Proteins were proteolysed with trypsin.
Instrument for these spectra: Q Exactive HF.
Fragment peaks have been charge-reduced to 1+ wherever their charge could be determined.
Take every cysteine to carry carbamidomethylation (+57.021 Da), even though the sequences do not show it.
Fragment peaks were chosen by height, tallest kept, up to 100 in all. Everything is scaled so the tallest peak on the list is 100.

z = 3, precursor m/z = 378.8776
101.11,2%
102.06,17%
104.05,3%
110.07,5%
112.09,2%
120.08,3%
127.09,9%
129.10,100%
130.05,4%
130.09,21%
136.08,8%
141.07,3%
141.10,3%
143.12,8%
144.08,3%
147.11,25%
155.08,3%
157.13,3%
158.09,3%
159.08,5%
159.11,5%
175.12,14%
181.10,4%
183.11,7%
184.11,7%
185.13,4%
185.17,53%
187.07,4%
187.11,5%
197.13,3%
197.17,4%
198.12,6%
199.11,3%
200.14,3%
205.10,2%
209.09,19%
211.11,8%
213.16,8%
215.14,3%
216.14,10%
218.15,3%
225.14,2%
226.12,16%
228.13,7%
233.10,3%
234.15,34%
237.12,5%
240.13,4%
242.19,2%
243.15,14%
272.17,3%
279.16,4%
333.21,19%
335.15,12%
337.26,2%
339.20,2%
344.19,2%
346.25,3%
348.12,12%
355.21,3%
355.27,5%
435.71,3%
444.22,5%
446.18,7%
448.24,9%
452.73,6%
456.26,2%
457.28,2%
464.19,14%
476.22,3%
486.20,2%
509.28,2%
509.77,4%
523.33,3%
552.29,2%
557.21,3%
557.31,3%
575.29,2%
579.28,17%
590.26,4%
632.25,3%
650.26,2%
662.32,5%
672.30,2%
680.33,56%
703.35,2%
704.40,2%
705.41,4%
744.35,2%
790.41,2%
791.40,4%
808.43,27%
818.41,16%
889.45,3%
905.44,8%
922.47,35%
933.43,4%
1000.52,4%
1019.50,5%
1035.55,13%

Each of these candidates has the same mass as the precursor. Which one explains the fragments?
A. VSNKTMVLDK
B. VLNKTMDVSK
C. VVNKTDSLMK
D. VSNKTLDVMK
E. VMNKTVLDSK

Option B. Matched b and y ion counts: 3 for A, 11 for B, 2 for C, 3 for D and 3 for E.

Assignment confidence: near certain, 99%
Fragment assignments: immonium K at 101.11; immonium M at 104.05; y1-H2O+ at 129.10; y1-NH3+ at 130.09; y1+ at 147.11; int VS-CO at 159.11; a2+ at 185.17; int VS at 187.11; int LN-CO at 200.14; int TM-CO at 205.10; b2+ at 213.16; y2-H2O+ at 216.14; int LN at 228.13; int TM at 233.10; y2+ at 234.15; int NK at 243.15; y3+ at 333.21; b6++ at 344.19; int TMD at 348.12; y4+ at 448.24; y8-H2O++ at 452.73; int LNKT at 457.28; int KTMD at 476.22; y9-H2O++ at 509.28; y9-NH3++ at 509.77; y5+ at 579.28; y6-H2O+ at 662.32; y6+ at 680.33; y7-H2O+ at 790.41; y7-NH3+ at 791.40; y7+ at 808.43; y8-NH3+ at 905.44; y8+ at 922.47; y9+ at 1035.55